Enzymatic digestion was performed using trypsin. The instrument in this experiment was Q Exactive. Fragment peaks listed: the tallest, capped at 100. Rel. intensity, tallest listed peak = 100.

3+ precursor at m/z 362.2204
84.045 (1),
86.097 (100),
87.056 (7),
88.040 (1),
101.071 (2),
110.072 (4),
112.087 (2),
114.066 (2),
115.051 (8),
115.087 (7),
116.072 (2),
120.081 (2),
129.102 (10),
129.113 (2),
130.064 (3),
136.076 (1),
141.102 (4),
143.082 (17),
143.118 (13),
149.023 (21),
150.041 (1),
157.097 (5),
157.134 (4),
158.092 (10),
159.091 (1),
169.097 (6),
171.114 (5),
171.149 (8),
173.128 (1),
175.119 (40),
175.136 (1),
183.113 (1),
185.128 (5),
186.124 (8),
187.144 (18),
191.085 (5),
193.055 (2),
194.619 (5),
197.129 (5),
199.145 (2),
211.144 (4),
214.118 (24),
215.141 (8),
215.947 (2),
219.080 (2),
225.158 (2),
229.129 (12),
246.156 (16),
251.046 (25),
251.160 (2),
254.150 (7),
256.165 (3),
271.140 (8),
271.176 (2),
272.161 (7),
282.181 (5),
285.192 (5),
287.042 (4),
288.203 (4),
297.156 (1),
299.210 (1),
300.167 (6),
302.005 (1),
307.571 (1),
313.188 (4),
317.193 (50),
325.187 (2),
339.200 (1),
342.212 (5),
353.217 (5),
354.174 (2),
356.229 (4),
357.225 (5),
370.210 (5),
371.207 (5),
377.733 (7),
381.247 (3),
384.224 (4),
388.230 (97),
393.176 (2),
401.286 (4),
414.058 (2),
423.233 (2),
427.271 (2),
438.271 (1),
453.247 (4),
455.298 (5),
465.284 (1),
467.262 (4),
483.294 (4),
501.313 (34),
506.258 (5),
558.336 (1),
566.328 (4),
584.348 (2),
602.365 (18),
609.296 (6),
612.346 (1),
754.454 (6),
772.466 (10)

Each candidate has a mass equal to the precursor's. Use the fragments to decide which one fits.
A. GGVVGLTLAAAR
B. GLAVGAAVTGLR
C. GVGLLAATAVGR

GGVVGLTLAAAR, labeled A.

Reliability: secure
Peaks accounted for: 86.097 = imm L/I | 388.230 = y(4) | 317.193 = y(3) | 175.119 = y(1) | 501.313 = y(5) | 214.118 = b(3) | 602.365 = y(6) | 187.144 = internal LT-28 | 143.082 = internal AA | 246.156 = y(2) | 143.118 = internal GL-28 | 229.129 = y(2)-17 | 129.102 = internal GV-28 | 158.092 = y(1)-17 | 772.466 = y(8) | 115.051 = b(2) | 186.124 = a(3) | 171.149 = internal VV-28 | 215.141 = internal LT | 115.087 = internal AA-28 | 254.150 = internal GLT-18 | 87.056 = a(2) | 377.733 = y(8)-18(2+) | 272.161 = internal GLT | 300.167 = y(3)-17 | 754.454 = y(8)-18 | 185.128 = internal LA | 370.210 = b(5) | 342.212 = a(5) | 194.619 = y(4)(2+) | 171.114 = internal GL | 285.192 = a(4) | 157.097 = internal GV | 455.298 = a(6) | 197.129 = internal LT-18 | 371.207 = y(4)-17 | 157.134 = internal LA-28 | 566.328 = b(7)-18 | 313.188 = b(4) | 483.294 = b(6) | 256.165 = internal GVV | 251.160 = y(5)(2+) | 584.348 = b(7) | 112.087 = imm R-17 | 129.113 = imm R | 199.145 = internal VV | 427.271 = y(9)-18(2+) | 465.284 = b(6)-18